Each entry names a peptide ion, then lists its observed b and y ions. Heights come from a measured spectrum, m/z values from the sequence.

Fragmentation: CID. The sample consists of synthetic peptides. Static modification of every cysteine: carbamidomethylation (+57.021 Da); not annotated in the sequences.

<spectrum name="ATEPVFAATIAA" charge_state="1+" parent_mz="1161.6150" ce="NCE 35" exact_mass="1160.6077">
<masses>1072.57 1001.53 888.45 860.49 787.40 716.36 645.32</masses>
<heights>559 999 240 120 280 120 40</heights>
<ion>"b11" "b10" "b9" "y9" "b8" "b7" "b6"</ion>
</spectrum>

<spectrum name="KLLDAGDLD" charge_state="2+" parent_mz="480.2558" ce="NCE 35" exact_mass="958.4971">
<masses>831.41 826.47 718.33 713.38 605.24 598.36 541.33 490.21 470.30 419.18 413.74 362.16 357.20 355.27 247.13 242.19</masses>
<heights>36 999 119 500 285 71 202 107 166 143 392 36 71 297 190 71</heights>
<ion>"y8" "b8" "y7" "b7" "y6" "b6" "b5" "y5" "b4" "y4" "b8²⁺" "y3" "b7²⁺" "b3" "y2" "b2"</ion>
</spectrum>

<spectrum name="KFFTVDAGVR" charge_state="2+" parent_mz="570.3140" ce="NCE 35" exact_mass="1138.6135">
<masses>1011.53 965.51 866.44 864.46 809.42 738.38 717.39 623.36 616.34 524.29 517.27 506.27 423.24 405.21 402.25 331.21 276.17 259.14 175.12</masses>
<heights>959 40 40 999 20 509 509 80 210 40 250 70 70 80 869 40 100 60 20</heights>
<ion>"y9" "b9" "b8" "y8" "b7" "b6" "y7" "b5" "y6" "b4" "y5" "y9²⁺" "b3" "b7²⁺" "y4" "y3" "b2" "y5²⁺" "y1"</ion>
</spectrum>

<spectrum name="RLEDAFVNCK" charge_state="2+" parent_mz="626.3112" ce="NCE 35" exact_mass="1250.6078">
<masses>1105.51 1095.51 982.43 945.48 853.39 831.44 738.36 732.37 667.32 585.30 553.26 548.26 520.25 514.26 473.24 421.19 416.22 399.24 366.69 307.14 270.19</masses>
<heights>190 40 30 589 100 839 739 460 80 180 150 10 140 999 40 310 50 80 10 310 30</heights>
<ion>"b9" "y9" "y8" "b8" "y7" "b7" "y6" "b6" "y5" "b5" "b9²⁺" "y9²⁺" "y4" "b4" "b8²⁺" "y3" "b7²⁺" "b3" "b6²⁺" "y2" "b2"</ion>
</spectrum>

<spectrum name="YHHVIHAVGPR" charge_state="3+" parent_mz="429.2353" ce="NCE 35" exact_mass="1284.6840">
<masses>848.51 749.44 650.34 636.36 561.82 556.29 537.26 507.77 499.30 493.29 479.26 438.19 394.20 375.22 329.19 325.67 318.68 301.13 272.17 269.13 250.15 175.12 136.59</masses>
<heights>20 180 80 90 40 20 40 40 340 999 80 30 340 490 150 20 320 549 30 10 10 60 20</heights>
<ion>"y8" "y7" "b5" "y6" "y10²⁺" "b10²⁺" "b4" "b9²⁺" "y5" "y9²⁺" "b8²⁺" "b3" "b6²⁺" "y7²⁺" "y3" "b5²⁺" "y6²⁺" "b2" "y2" "b4²⁺" "y5²⁺" "y1" "y2²⁺"</ion>
</spectrum>

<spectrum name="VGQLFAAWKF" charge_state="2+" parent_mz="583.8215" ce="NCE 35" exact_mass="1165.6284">
<masses>1067.57 1010.55 1001.56 882.49 873.46 769.40 687.38 622.33 616.35 551.30 545.31 534.29 505.78 501.28 480.26 398.24 385.21 294.18 285.16 166.09</masses>
<heights>60 30 380 210 999 509 240 300 460 220 380 50 160 629 230 200 20 400 170 20</heights>
<ion>"y9" "y8" "b9" "y7" "b8" "y6" "b7" "y5" "b6" "y4" "b5" "y9²⁺" "y8²⁺" "b9²⁺" "y3" "b4" "y6²⁺" "y2" "b3" "y1"</ion>
</spectrum>

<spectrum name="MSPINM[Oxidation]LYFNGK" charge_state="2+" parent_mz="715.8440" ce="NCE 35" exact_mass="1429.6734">
<masses>1212.61 1113.51 1002.47 966.44 888.43 803.38 741.39 650.32 628.31 606.81 465.25 318.18</masses>
<heights>40 10 70 20 20 10 20 30 40 999 40 10</heights>
<ion>"y10" "b9" "y8" "b8" "y7" "b7" "y6" "y11²⁺" "y5" "y10²⁺" "y4" "y3"</ion>
</spectrum>